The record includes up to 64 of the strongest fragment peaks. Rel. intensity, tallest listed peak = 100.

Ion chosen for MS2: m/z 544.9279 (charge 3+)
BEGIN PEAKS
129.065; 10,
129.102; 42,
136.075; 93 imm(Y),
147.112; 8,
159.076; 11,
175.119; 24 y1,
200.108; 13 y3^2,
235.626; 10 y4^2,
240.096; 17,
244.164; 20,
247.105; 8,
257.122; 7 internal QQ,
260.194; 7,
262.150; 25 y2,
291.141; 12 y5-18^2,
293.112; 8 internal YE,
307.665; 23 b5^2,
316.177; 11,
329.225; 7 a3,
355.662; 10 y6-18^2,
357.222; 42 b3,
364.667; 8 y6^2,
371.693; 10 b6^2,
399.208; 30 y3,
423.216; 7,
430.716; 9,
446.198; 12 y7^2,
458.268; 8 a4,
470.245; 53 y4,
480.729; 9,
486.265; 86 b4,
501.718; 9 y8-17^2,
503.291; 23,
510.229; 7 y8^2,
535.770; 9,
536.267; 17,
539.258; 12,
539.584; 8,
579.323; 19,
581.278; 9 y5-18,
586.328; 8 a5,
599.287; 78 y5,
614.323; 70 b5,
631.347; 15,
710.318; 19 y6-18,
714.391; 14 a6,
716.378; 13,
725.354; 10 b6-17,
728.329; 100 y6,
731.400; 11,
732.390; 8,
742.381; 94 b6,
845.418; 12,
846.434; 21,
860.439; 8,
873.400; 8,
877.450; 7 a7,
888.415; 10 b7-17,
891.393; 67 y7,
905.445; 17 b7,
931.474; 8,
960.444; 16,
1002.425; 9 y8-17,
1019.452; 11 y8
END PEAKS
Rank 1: RTVEQQYEEAHSR [0.99]
Modifications: none
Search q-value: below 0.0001

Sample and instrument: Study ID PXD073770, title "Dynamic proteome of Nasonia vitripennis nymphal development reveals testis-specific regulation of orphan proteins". The sample was taken from Nasonia vitripennis. Cleavage enzyme: trypsin. Acquired on Q Exactive HF.